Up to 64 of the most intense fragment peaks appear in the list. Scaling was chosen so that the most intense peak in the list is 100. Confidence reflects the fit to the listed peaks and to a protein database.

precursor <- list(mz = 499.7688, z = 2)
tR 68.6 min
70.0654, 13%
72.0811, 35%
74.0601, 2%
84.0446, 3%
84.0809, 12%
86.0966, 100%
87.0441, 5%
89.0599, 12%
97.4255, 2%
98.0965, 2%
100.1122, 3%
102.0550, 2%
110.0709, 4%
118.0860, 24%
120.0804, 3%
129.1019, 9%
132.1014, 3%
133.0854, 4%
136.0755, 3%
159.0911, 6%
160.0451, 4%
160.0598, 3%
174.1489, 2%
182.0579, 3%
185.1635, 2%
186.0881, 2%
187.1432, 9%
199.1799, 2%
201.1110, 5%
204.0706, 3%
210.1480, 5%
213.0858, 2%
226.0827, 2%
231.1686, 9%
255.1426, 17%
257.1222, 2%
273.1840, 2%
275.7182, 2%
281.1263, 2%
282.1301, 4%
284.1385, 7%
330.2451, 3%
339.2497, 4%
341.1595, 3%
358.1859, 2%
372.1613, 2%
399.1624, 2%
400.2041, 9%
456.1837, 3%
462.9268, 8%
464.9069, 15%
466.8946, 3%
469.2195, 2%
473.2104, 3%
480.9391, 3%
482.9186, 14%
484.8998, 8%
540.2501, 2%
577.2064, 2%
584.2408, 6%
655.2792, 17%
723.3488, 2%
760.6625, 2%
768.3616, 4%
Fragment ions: y1 118.0860, y2 231.1686, b2 213.0858, b3 399.1624, b4 456.1837, b5 584.2408, b6 655.2792, b7 768.3616, internal GQA 257.1222, internal PW 284.1385, internal PWG 341.1595, internal WGQ 372.1613, internal PWGQ 469.2195, internal PWGQA 540.2501, imm P 70.0654, imm V 72.0811, imm Q-NH3 84.0446, imm L/I 86.0966, imm W 159.0911
Interpretation: DPWGQALLV
How sure: 99%
Modifications: none | Theoretical neutral mass: 997.5233 Da | Error: -0.2 ppm | Cleavages seen: 7 of 8 | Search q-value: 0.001 | Protein: GTPase-activating Rap/Ran-GAP domain-like protein 3 (GARNL3, Q5VVW2) | Order not fixed by the main ion series: D1-P2

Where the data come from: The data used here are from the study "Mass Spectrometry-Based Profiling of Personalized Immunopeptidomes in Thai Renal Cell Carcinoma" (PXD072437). Taxon: Homo sapiens. Immunopeptidomes of renal cell carcinoma tumours from 13 patients were profiled to find tumour-specific HLA class I ligands and neoantigens. Patient exome sequencing gave personalised protein databases. Peptides were identified by database search and de novo sequencing, and each tumour's peptides were fractionated and run as a fraction series. Recorded for this sample: material: kidney tumour tissue; clinical group: renal cell carcinoma; extract: HLA class I immunopeptides (W6/32 immunoprecipitation); fraction: 7. Data were acquired on peptides that had not been treated with a protease. Source instrument: Q Exactive HF.